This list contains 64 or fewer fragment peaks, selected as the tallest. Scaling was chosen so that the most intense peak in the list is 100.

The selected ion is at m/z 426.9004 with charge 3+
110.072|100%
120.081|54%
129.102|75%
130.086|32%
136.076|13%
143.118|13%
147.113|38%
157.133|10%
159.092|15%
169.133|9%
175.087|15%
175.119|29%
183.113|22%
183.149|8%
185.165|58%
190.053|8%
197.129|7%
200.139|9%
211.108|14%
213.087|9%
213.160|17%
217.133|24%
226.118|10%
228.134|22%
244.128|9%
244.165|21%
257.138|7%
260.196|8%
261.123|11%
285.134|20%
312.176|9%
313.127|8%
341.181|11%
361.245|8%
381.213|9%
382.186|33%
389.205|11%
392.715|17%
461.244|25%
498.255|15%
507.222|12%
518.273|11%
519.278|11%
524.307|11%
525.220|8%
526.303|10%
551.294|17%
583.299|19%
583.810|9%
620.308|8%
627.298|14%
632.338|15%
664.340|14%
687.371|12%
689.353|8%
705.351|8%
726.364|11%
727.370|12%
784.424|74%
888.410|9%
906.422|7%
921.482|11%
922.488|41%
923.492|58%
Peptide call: IPFHPYYTIK
Match confidence: 0.99
Not ruled out: none close
Mods: none; Molecular formula: C65H91N13O14; Theoretical neutral mass: 1277.6808 Da; Bond coverage: 8 of 9; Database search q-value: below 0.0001; Precursor neutral mass: 1277.679 Da
Ions assigned: 110.07 = imm. H, 120.08 = imm. F, 129.10 = y1-H2O, 130.09 = y1-NH3, 136.08 = imm. Y, 147.11 = y1, 183.15 = a2, 260.20 = y2, 361.25 = y3, 382.19 = internal-PFH, 389.21 = y9^3, 392.72 = y6^2, 461.24 = y7^2, 524.31 = y4, 583.30 = y9^2, 687.37 = y5, 784.42 = y6, 921.48 = y7
Looks chimeric with: IVLNPDKPVVEWHR [z=4] - 175.12 = y1, 213.16 = b2, 312.18 = y2, 498.26 = y3, 627.30 = y4, 726.36 = y5, 922.49 = y7

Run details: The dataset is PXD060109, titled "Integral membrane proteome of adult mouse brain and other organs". The origin of the sample is Mus musculus. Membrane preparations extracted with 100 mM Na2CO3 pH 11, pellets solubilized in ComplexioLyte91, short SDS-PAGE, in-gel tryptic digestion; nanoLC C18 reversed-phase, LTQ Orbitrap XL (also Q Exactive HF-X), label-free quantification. Sample details: genotype: wild type; material: kidney; extract: integral membrane fraction (carbonate-extracted); time: adult. The proteins were cleaved with trypsin.